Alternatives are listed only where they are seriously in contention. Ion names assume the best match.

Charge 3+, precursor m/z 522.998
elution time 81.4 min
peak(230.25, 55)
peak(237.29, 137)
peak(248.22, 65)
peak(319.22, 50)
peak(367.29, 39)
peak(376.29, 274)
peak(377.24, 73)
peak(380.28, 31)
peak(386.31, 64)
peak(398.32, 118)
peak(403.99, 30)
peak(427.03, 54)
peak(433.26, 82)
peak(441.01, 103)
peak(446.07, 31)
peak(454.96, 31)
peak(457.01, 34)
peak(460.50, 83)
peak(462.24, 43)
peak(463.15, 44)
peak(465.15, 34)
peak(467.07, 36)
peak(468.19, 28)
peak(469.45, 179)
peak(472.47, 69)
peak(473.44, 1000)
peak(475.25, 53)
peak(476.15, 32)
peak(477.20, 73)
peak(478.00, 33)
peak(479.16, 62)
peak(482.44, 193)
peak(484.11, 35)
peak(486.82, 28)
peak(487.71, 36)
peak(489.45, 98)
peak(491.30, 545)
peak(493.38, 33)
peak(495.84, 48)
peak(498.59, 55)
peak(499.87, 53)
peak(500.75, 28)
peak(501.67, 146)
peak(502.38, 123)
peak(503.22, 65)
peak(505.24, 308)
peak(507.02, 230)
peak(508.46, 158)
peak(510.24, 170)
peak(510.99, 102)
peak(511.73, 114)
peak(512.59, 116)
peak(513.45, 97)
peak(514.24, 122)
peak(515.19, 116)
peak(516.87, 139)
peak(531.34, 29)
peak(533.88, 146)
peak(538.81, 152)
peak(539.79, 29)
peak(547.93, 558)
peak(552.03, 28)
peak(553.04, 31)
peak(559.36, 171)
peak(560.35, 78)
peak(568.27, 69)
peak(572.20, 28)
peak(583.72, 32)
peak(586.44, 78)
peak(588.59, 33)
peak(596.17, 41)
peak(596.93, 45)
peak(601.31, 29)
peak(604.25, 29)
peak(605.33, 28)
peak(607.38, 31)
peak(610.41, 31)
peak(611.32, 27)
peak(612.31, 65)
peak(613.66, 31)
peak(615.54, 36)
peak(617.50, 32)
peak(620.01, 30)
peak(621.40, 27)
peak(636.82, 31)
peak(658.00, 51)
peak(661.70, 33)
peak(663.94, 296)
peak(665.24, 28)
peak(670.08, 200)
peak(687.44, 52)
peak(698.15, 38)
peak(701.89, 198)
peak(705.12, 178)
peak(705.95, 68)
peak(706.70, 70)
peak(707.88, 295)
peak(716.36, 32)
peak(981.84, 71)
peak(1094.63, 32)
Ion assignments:
237.29 y2²⁺
376.29 y1
377.24 y1 isotope
386.31 b1
441.01 b5²⁺
473.44 y2
482.44 b6-H2O²⁺ or b2-NH3
491.30 b6²⁺
538.81 b7-H2O²⁺
547.93 b7²⁺
586.44 y3
687.44 y4
1094.63 b7
Call: [TMT6plex]-RIAYFTLPK[TMT6plex]
Reliability: 0.98
Modified residues: a TMT 6/10/11-plex tag on the N-terminus and a TMT 6/10/11-plex tag on K9
Elemental formula: C70[13C]8H125N15[15N]2O16
Monoisotopic mass: 1565.9699 Da
Observed mass: 1565.972 Da

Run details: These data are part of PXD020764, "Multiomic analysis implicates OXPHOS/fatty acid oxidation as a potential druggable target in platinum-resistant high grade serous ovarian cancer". Organism: Homo sapiens. Experimental condition: material: cells; health: high grade serous ovarian cancer; extract: acetyl-lysine peptide enrichment (acetylome); multiplexed conditions: cell line pairs (platinum-sensitive and resistant), carboplatin 8 h, 24 h or vehicle, plus bridge channel. enzyme=trypsin. Instrument: Orbitrap Fusion; fragmentation: CID. Expect fragment mass errors of up to 0.5 m/z.